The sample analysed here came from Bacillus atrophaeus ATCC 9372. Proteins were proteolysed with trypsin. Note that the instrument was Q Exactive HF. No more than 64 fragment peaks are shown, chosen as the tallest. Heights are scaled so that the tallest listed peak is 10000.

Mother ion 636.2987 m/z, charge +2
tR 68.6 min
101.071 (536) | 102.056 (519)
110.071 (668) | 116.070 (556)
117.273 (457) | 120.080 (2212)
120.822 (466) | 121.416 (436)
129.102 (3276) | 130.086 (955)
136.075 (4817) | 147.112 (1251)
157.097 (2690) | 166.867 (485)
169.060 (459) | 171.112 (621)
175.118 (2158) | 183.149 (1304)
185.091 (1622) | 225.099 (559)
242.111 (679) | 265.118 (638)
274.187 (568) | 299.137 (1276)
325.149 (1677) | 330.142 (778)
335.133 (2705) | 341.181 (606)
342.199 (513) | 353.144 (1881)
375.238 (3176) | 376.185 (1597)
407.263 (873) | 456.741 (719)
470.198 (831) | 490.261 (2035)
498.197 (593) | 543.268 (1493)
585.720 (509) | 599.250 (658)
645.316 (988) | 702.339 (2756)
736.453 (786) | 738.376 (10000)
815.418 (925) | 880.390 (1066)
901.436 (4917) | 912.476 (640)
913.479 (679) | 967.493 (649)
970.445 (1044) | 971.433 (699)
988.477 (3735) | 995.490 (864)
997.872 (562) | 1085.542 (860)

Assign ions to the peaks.
y(1) (175.118), y(2) (274.187), y(3) (375.238), y(4) (490.261), y(6) (738.376), y(7) (901.436), y(8) (988.477), y(9) (1085.542), y(9)++ (543.268), y(8)-H2O (970.445), y(8)-NH3 (971.433), b(2)-H2O (169.060), b(4)-H2O (353.144), a(1) (102.056), internal PS-CO (157.097), internal PS (185.091), internal GPS (242.111), internal YT (265.118), immonium F (120.080), immonium Y (136.075)

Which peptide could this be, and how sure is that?
EGPSYTFDTVR - 0.99

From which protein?
Probable nicotinate-nucleotide adenylyltransferase (nadD, A0ABM5LZH9), residues 80 to 90.

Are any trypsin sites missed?
Zero.

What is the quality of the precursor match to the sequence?
The error is -0.1 ppm, given a calculated m/z of 636.2988.